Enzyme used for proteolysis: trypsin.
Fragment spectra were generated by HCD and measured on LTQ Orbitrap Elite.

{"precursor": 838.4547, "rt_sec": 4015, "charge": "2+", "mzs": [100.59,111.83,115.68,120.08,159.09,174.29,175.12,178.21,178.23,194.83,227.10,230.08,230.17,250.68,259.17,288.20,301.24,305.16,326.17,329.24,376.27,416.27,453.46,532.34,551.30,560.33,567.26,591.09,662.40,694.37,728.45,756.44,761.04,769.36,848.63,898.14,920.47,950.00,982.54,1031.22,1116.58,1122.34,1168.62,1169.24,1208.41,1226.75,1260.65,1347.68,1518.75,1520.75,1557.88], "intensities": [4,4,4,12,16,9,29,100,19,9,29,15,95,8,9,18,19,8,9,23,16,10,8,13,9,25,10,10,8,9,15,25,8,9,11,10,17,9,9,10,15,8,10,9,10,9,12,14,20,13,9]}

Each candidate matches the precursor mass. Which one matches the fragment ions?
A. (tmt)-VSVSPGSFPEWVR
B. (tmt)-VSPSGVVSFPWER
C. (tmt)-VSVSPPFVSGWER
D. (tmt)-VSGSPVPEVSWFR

Answer D: (tmt)-VSGSPVPEVSWFR. Match counts for b and y ions: 7 for A, 7 for B, 5 for C and 12 for D.

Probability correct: 99%
Peak assignments: 120.08 F immonium, 159.09 W immonium, 175.12 y1, 230.17 tag ion, 301.24 a1, 305.16 y2-17, 326.17 int. VPE, 329.24 b1, 416.27 b2, 560.33 b4, 694.37 y5, 728.45 a6, 756.44 b6, 920.47 y7, 982.54 b8, 1116.58 y9, 1168.62 b10, 1260.65 y11, 1347.68 y12